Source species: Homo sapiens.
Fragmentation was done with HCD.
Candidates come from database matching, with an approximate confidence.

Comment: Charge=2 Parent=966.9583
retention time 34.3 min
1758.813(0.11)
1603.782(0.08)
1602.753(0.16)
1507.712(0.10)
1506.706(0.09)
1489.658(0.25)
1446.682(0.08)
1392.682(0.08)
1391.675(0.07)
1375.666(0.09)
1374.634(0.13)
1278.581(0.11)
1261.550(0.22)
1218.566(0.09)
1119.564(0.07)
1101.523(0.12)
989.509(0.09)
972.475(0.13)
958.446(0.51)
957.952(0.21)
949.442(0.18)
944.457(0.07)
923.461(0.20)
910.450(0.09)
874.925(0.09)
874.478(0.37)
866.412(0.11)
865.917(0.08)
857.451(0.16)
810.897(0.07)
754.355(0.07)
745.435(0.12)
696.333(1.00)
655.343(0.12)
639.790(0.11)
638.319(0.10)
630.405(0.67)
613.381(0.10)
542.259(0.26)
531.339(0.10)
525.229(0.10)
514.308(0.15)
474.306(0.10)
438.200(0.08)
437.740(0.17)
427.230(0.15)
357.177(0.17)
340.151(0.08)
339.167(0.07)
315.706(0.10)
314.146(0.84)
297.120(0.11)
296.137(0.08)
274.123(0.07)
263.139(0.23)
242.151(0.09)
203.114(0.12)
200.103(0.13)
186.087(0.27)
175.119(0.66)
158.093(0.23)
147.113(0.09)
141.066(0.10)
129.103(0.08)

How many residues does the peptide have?
It contains 16 residues.

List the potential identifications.
* NAQLDLC[Carbamidomethyl]EDEDVSIRR: 99%

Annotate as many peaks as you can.
y11^2 at 696.333, b3 at 314.146, y5 at 630.405, y1 at 175.119, precursor-17^2 at 958.446, y7 at 874.478, b2 at 186.087, b5 at 542.259, y12-17 at 1489.658, a2 at 158.093, y10-17 at 1261.550, precursor-18^2 at 957.952, QLD internal at 357.177, y7-17 at 857.451, y13-17 at 1602.753, y4-17 at 514.308, b4 at 427.230, AQ internal at 200.103, y11-17 at 1374.634, y8-17 at 972.475, b6 at 655.343, y9-17 at 1101.523, y6 at 745.435, y10 at 1278.581, b15 at 1758.813, y14-17^2+i at 866.412, b3-17 at 297.120, y10^2 at 639.790, b5-17 at 525.229, y5-17 at 613.381, b6-17 at 638.319, y12+i at 1507.712, y4 at 531.339, y8 at 989.509, QL internal at 242.151, y12 at 1506.706, y11+i at 1392.682, y14-17^2 at 865.917, b3-18 at 296.137, LC[Carbamidomethyl] internal at 274.123, y11 at 1391.675

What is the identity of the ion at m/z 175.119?
mz=175.119; ion=y1; description=the last residue (R), charge 1+